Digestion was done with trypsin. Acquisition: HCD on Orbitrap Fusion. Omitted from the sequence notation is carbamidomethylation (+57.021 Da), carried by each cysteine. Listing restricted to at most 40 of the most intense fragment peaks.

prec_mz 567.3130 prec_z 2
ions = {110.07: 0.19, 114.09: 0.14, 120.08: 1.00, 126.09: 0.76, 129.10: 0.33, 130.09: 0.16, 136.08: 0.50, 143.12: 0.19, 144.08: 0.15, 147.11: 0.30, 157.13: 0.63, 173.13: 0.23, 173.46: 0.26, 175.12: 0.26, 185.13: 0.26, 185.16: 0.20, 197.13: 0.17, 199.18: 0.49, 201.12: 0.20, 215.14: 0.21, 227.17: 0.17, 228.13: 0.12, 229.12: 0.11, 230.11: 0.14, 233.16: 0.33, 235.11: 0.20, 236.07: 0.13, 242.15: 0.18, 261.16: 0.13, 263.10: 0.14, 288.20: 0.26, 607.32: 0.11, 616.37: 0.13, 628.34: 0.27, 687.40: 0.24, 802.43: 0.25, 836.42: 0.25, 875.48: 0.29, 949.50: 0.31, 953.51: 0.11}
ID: ALFDAGVDVVK (almost certain, 99%)
Modifications: none; Share of listed intensity explained: 35%; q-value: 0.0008
Peak assignments: 147.11 (y1), 616.37 (y6), 687.40 (y7), 802.43 (y8), 949.50 (y9), 185.13 (b2), 129.10 (y1-18), 130.09 (y1-17), 157.13 (a2), 228.13 (AGV internal), 120.08 (Imm-F)